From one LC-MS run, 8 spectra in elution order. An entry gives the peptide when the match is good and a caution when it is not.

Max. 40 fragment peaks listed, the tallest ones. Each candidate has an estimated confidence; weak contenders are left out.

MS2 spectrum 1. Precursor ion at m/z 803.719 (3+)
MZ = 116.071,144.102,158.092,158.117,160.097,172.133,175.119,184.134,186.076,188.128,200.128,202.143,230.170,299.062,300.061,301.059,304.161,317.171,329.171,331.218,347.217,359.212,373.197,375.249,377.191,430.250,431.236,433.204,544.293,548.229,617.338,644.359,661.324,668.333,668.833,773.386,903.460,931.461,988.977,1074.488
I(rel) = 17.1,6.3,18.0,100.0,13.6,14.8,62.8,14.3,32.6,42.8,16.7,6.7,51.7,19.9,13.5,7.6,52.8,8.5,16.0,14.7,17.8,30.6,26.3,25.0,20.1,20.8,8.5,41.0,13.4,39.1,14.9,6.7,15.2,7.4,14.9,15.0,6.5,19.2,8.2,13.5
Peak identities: y1 +R = 175.119, y2 +E = 304.161, y3 +E = 433.204, y4 +D = 548.229, y9 2+ = 668.333, b1 +[+229.1629]-E = 359.212, b2 +A = 430.250, b3 +N = 544.293, b8 = 1074.488, b13 2+ = 931.461, b14 2+ +D = 988.977, y1-NH3 = 158.092, a1 = 331.218, intact tag = 230.170
Match: [+229.1629]-EANQGTEDTK[+229.1629]AE[+14.0157]DDEER
Match probability: 65%
Could also be: [+229.1629]-EANQGTEDTK[+229.1629]AED[+14.0157]DEER (confidence 10%); [+229.1629]-EANQGTE[+14.0157]DTK[+229.1629]AEDDEER (confidence 10%)
These differ only in where the modification sits.
From protein: Kelch-like protein 40 (Klhl40, Q9D783)

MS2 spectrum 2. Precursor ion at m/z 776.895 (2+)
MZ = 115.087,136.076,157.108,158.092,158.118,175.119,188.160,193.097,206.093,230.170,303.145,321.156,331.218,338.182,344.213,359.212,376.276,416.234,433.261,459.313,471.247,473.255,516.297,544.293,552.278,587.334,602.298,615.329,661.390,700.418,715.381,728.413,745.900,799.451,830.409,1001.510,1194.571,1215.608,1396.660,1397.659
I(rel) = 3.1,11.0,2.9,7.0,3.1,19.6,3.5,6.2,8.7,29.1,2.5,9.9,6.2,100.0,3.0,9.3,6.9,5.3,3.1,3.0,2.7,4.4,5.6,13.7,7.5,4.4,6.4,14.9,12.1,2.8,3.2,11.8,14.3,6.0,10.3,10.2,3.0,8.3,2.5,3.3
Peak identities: y1 +R = 175.119, y2 +Y = 338.182, y4 +VD = 552.278, y11 = 1194.571, b1 +[+229.1629]-E = 359.212, b2 +G = 416.234, b3 +Q = 544.293, b4 +A = 615.329, b5 +L = 728.413, b6 +A = 799.451, b8 +SN[+0.9840] = 1001.510, b10 +VD = 1215.608, y1-H2O = 157.108, y1-NH3 = 158.092, y2-NH3 = 321.156, a1 = 331.218, a3 = 516.297, a4 = 587.334, a5 = 700.418, imm Y = 136.076, intact tag = 230.170
Match: [+229.1629]-EGQALASN[+0.9840]VDYR
Match probability: 98%
Could also be: none found
Modified residues: a TMT 6/10/11-plex tag on the N-terminus and deamidation on N8
From protein: Nebulin (Neb, A0A571BF58)
Residues the ladder does not order: S7-N8, V9-D10

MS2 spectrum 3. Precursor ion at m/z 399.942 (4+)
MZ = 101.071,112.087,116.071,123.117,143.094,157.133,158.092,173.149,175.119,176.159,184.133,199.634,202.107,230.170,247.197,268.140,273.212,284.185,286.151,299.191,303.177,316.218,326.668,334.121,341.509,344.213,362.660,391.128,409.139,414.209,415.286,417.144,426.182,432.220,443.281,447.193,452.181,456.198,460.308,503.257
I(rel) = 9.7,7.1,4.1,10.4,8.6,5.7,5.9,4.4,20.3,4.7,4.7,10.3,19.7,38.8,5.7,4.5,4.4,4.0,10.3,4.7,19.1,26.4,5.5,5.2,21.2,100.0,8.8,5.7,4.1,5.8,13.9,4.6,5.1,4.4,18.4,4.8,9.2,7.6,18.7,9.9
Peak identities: y1 +R = 175.119, y2 +Q = 303.177, y3 +E = 432.220, y4 +A = 503.257, y8 2+ = 456.198, b1 +[+229.1629]-N = 344.213, b2 +V = 443.281, y1-NH3 = 158.092, y2-NH3 = 286.151, y3-H2O = 414.209, y8-H2O 2+ = 447.193, a1 = 316.218, a2 = 415.286, internal AIAD[+37.9469] = 409.139, imm Q = 101.071, imm R-NH3 = 112.087, intact tag = 230.170
Match: [+229.1629]-NVQDAIADAEQR plus a calcium ion in place of two protons (+37.947 Da), site not determined
Match probability: 90%
Could also be: none found
From protein: Keratin, type II cytoskeletal 2 epidermal (KRT2, P35908)

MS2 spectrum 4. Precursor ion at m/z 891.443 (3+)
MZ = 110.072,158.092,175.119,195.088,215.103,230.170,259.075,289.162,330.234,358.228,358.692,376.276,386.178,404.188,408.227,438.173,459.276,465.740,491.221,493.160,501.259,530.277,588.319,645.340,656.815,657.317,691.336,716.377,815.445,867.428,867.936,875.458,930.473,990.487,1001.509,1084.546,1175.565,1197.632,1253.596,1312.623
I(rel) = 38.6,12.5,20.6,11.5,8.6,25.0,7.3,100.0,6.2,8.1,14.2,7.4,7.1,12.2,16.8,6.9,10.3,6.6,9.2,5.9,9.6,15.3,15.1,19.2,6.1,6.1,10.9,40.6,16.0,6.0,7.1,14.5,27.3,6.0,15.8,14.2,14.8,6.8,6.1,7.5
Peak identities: y1 +R = 175.119, y3 +GG = 289.162, y4 +N[+0.9840] = 404.188, y5 +S = 491.221, y7 +TV = 691.336, y9 +AI = 875.458, y10 +D = 990.487, y12 +GQ = 1175.565, y13 +H = 1312.623, y13 2+ = 656.815, b3 +[+229.1629]-GTA = 459.276, b4 +E = 588.319, b5 +G = 645.340, b6 +A = 716.377, b7 +V = 815.445, b8 +D = 930.473, b9 +A = 1001.509, y1-NH3 = 158.092, y4-H2O = 386.178, b10-CH4SO = 1084.546, b11-CH4SO = 1197.632, internal HG = 195.088, internal VD = 215.103, internal HGQD = 438.173, imm H = 110.072, intact tag = 230.170, y13 2+ isotope = 657.317
Match: [+229.1629]-GTAEGAVDAM[+15.9949]LVHGQDAITVSN[+0.9840]GGR
Match probability: 98%
Could also be: none found
Modified residues: a TMT 6/10/11-plex tag on the N-terminus, oxidation on M10 and deamidation on N22
From protein: ER membrane protein complex subunit 1 (Emc1, Q8C7X2)
Residues the ladder does not order: G1-A3, M10-V12, G14-Q15, A17-I18, T19-V20

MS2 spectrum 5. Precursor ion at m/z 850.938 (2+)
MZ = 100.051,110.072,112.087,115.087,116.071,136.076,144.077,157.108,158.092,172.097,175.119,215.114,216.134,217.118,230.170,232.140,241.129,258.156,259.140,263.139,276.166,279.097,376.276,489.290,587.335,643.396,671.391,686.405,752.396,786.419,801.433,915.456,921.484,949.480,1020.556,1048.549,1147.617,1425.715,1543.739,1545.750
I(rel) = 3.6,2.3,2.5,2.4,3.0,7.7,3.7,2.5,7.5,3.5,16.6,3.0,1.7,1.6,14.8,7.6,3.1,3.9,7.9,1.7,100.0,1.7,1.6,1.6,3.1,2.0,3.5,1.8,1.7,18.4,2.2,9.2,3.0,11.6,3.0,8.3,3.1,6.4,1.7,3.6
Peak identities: y1 +R = 175.119, y2 +T = 276.166, y6 = 752.396, y7 +Y = 915.456, b3 +[+229.1629]-VNK[+100.0160] = 671.391, b4 +D = 786.419, b5 +Y = 949.480, b6 +V = 1048.549, b7 +V = 1147.617, b9 +YD = 1425.715, y1-H2O = 157.108, y1-NH3 = 158.092, y2-H2O = 258.156, y2-NH3 = 259.140, a3 = 643.396, a5 = 921.484, a6 = 1020.556, internal YV = 263.139, internal DY = 279.097, imm R-NH3 = 112.087, imm Y = 136.076, intact tag = 230.170
Match: [+229.1629]-VNK[+100.0160]DYVVYDTR
Match probability: 90%
Could also be: none found
Modified residues: a TMT 6/10/11-plex tag on the N-terminus and succinylation on K3
From protein: Titin (Ttn, A2ASS6)
Residues the ladder does not order: V1-K3, Y8-D9

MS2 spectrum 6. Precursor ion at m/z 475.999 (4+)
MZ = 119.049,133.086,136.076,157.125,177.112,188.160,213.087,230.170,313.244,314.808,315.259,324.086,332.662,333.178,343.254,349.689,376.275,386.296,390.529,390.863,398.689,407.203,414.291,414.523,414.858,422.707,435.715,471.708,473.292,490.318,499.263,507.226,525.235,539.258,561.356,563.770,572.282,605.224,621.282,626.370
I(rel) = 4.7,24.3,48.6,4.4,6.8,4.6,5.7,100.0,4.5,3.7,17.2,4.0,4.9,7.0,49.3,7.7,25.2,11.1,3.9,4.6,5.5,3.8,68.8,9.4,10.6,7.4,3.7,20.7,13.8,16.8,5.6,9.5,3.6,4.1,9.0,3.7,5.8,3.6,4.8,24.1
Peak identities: y1 +K[+229.1629] = 376.275, y2 +N = 490.318, y3 +A = 561.356, y5 2+ +D[+37.9469]V = 407.203, y7 2+ +AL = 499.263, b1 +[+229.1629]-L = 343.254, b2 +A = 414.291, b4 +PD = 626.370, y2-NH3 = 473.292, y5-NH3 2+ = 398.689, a1 = 315.259, a2 = 386.296, internal PD = 213.087, internal D[+37.9469]VA = 324.086, imm Y = 136.076, intact tag = 230.170
Match: [+229.1629]-LAPDYDALDVANK[+229.1629] plus a calcium ion in place of two protons (+37.947 Da), site not determined
Match probability: 90%
Could also be: none found
From protein: Large ribosomal subunit protein uL23 (Rpl23a, P62751)

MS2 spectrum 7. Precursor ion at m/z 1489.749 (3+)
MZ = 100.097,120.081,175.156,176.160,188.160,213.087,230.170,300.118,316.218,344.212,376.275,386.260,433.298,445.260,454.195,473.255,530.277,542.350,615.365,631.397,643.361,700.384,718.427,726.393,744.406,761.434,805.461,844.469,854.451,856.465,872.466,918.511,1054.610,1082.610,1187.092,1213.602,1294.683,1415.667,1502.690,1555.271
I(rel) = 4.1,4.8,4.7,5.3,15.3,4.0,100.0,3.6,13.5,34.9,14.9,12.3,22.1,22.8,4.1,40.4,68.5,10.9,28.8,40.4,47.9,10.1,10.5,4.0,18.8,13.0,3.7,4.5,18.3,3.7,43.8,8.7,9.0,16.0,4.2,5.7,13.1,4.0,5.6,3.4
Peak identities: y1 +K[+229.1629] = 376.275, y2 +G = 433.298, y4 +PT = 631.397, y5 +S = 718.427, y6 +S = 805.461, y9 +FTC[+57.0215] = 1213.602, y11 +SD = 1415.667, y12 +S = 1502.690, b1 +[+229.1629]-N = 344.212, b2 +E = 473.255, b3 +G = 530.277, b4 +I = 643.361, b5 +T = 744.406, b6 +Q = 872.466, b8 +PL = 1082.610, b10 +PD = 1294.683, b13 2+ +SPK[+229.1629] = 918.511, b5-H2O = 726.393, b6-H2O = 854.451, a1 = 316.218, a2 = 445.260, a4 = 615.365, a6 = 844.469, a8 = 1054.610, internal PD = 213.087, internal PDS = 300.118, internal SPK[+229.1629] = 542.350, imm F = 120.081, intact tag = 230.170
Match: [+229.1629]-NEGITQPLPDSPK[+229.1629]PM[+15.9949]GTDQAIDALSSDFTC[+57.0215]SSPTGK[+229.1629] with an M+1 precursor
Match probability: 75%
Could also be: [+229.1629]-NEGITQPLPDSPK[+229.1629]P[+15.9949]MGTDQAIDALSSDFTC[+57.0215]SSPTGK[+229.1629] with an M+1 precursor (confidence 10%)
These differ only in where the modification sits.
From protein: Calpastatin (Cast, P51125)

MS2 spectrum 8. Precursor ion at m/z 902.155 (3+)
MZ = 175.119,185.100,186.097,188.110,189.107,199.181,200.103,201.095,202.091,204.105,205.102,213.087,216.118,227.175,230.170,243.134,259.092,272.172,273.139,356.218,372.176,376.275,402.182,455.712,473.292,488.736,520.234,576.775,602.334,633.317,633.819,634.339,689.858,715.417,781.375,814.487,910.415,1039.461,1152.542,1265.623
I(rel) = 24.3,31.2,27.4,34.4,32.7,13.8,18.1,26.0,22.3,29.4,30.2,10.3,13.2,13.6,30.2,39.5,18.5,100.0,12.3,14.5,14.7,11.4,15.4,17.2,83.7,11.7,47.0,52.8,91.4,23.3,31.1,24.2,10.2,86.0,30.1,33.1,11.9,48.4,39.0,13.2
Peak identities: y1 +K[+229.1629] = 376.275, y2 +D[-18.0106] = 473.292, y3 +E = 602.334, y4 +L = 715.417, y5 +V = 814.487, b3 +[+229.1629]-QFE = 634.339, b4 +M[+15.9949] = 781.375, b5 +E = 910.415, b6 +E = 1039.461, b7 +L = 1152.542, b8 +I = 1265.623, internal ELI = 356.218, internal EEL = 372.176, intact tag = 230.170
Match: [+229.1629]-QFEM[+15.9949]EELILELAAQVLED[-18.0106]K[+229.1629]
Match probability: 90%
Could also be: none found
Modified residues: a TMT 6/10/11-plex tag on the N-terminus, oxidation on M4, dehydration on D18 and a TMT 6/10/11-plex tag on K19
From protein: Calsequestrin-1 (Casq1, O09165)
Residues the ladder does not order: Q1-E3, L9-Q14

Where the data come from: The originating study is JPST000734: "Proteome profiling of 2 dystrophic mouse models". Sample from Mus musculus. Muscle cryosections lysed in SDS, filter-aided digestion with trypsin, TMT10plex labelling, IPG-IEF pH 3.7-4.9 peptide fractionation; nanoLC C18 with DMSO/formic acid gradient, Q Exactive data-dependent top-5 HCD. Sample conditions: strain: C57BL/6 background; material: tibialis anterior muscle; health: mixed: healthy and Duchenne muscular dystrophy models; time: 16 weeks of age; multiplexed genotypes: wild type, mdx, mdx52 (3 mice each); fraction: IEF fraction 14. Protein digestion was performed with trypsin. Instrument: Q Exactive, HCD.